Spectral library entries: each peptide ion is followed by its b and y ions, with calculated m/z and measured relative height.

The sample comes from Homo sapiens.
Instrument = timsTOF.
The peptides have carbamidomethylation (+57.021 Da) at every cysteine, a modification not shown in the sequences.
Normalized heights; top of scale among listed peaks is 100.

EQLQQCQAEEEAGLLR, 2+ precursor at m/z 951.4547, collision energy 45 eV
458.31,100 (y4)
627.31,70 (b5)
787.43,60 (y7)
916.47,49 (y8)
1403.66,48 (y12)

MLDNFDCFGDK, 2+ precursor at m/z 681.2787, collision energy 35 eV
245.13,35 (b2)
319.16,78 (y3)
360.16,52 (b3)
466.23,100 (y4)
474.20,28 (b4)
621.27,23 (b5)
626.26,65 (y5)
736.30,11 (b6)
741.29,63 (y6)
888.36,68 (y7)
1002.40,8 (y8)
1100.42,42 (b9)
1117.43,60 (y9)
1230.51,34 (y10)

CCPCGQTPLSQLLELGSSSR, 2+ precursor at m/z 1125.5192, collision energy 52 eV
321.07,23 (b2)
493.24,100 (y5)
735.36,67 (y7)
848.45,83 (y8)
864.28,65 (b7)
1089.59,10 (y10)

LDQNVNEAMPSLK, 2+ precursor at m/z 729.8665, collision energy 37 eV
357.18,39 (b3)
444.28,100 (y4)
471.22,44 (b4)
570.29,9 (b5)
575.32,32 (y5)
646.36,53 (y6)
684.33,5 (b6)
775.40,5 (y7)
884.41,31 (b8)
889.44,29 (y8)
988.51,42 (y9)
1102.56,28 (y10)

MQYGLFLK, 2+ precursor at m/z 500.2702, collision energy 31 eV
260.11,33 (b2)
260.20,36 (y2)
407.27,23 (y3)
520.35,40 (y4)
577.37,36 (y5)
593.28,35 (b5)
740.43,100 (y6)
868.49,27 (y7)

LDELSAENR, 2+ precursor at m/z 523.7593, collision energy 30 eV
358.16,89 (b3)
418.20,46 (y3)
558.28,96 (b5)
576.27,100 (y5)
818.40,78 (y7)
933.43,47 (y8)

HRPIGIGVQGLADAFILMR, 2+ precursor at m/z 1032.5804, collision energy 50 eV
294.17,100 (b2)
674.41,44 (b6)
750.43,19 (y6)
830.50,49 (b8)
1314.73,40 (b13)

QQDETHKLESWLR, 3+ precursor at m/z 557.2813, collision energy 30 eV
402.22,26 (y6^2+)
466.27,46 (y7^2+)
474.28,42 (y3)
534.80,100 (y8^2+)
561.31,43 (y4)
585.32,54 (y9^2+)
649.85,52 (y10^2+)
690.36,51 (y5)
707.36,50 (y11^2+)
771.39,30 (y12^2+)
803.44,39 (y6)
931.54,36 (y7)
1068.59,12 (y8)

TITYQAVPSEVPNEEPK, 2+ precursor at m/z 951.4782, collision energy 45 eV
244.17,41 (y2)
316.19,36 (b3)
373.21,32 (y3)
479.25,31 (b4)
502.25,66 (y4)
607.31,69 (b5)
678.35,74 (b6)
713.35,100 (y6)
777.41,37 (b7)
812.41,53 (y7)
941.46,49 (y8)
961.50,26 (b9)
1028.49,45 (y9)
1125.54,98 (y10)
1189.61,10 (b11)
1224.61,24 (y11)
1295.65,53 (y12)
1423.71,6 (y13)

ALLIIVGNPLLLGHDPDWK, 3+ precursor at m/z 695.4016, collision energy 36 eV
298.21,82 (b3)
333.19,100 (y2)
411.30,71 (b4)
448.22,65 (y3)
545.27,62 (y4)
645.85,73 (y11^2+)
660.30,47 (y5)
731.38,48 (y13^2+)
780.91,83 (y14^2+)
794.51,73 (b8)
797.36,40 (y6)
837.45,38 (y15^2+)
854.38,77 (y7)
967.46,62 (y8)
1080.55,62 (y9)
1290.68,18 (y11)